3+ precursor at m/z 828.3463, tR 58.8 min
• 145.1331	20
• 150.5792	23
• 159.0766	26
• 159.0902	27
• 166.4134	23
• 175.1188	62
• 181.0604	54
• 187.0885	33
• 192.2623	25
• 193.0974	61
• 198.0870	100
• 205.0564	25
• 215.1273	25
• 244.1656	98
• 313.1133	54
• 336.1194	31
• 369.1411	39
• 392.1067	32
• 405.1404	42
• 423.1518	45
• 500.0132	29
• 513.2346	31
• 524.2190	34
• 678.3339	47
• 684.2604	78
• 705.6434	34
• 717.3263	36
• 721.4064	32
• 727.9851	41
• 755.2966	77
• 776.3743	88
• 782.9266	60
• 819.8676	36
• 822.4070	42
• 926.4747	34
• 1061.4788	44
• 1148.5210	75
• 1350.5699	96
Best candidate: (cam)-YDSFNAQSYDSSSNNNASETPK
Match confidence: 40%
Alternative assignments: something unlisted (60%)
Neutral mass: 2482.017 Da
Peaks accounted for: y2 at 244.1656; y10 at 1061.4788; y11 at 1148.5210; y13 at 1350.5699; b2 at 336.1194; b3 at 423.1518; b5 at 684.2604; b6 at 755.2966; b3-18 at 405.1404; a1 at 193.0974

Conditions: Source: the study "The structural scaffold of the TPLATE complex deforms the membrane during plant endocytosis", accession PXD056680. Sample source (organism): Arabidopsis thaliana. The proteins were cleaved with trypsin.